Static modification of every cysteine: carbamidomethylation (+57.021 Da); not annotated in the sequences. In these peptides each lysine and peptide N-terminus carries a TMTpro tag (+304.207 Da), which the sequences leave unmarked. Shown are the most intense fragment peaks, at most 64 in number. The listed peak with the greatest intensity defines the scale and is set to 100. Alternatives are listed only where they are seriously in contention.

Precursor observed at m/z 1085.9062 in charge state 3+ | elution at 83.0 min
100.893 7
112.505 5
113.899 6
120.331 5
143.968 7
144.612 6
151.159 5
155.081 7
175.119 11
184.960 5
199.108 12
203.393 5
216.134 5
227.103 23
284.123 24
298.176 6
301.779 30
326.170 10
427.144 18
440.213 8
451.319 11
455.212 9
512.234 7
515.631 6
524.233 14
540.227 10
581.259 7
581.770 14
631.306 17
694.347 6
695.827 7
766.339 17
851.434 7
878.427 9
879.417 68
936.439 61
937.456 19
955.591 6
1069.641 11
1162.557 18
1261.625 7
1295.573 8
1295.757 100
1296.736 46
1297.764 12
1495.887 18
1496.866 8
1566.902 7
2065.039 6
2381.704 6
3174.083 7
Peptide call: ADDCIGPEVESLVASLPEGGVLLLENVR - strong
PTMs: only the fixed ones
Chemical formula: C135[13C]7H236N34[15N]2O48S
Theoretical neutral mass: 3254.7029 Da
Precursor mass error: -1.9 ppm
Share of listed intensity explained: 55%
Bonds covered: 10 of 27
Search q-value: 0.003
Protein match: Phosphoglycerate kinase 1, chloroplastic (PGK1, Q9LD57)
Position in protein: 170-197
Protein's organism: Arabidopsis thaliana
Order taken from the database: A1-C4, P7-E8, E10-V13, A14-L16, P17-E18, V21-V27
Interpreted peaks: y12 1295.757, b5 879.417, b6 936.439, internal GPE 284.123, internal PE 227.103, b8 1162.557, b4 766.339, internal PE-CO 199.108, y1 175.119, y10 1069.641, internal PEV 326.170, internal PEVE 455.212, internal PEGGV 440.213, a5 851.434, b9 1261.625, y15 1566.902, internal GP 155.081, y8 955.591, internal SLP 298.176

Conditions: The sample was sourced from Arabidopsis thaliana. Nine-day-old seedlings were lysed in SDT buffer, digested with trypsin by FASP, and 100 µg peptides per sample were TMT-labelled. The pooled peptides were fractionated and analysed by LC-MS/MS on a Q Exactive HF. Recorded for this sample: material: seedlings; medium: MS solid medium. Digestion enzyme: trypsin. Mass spectrometer: Q Exactive HF. Fragmentation method: HCD.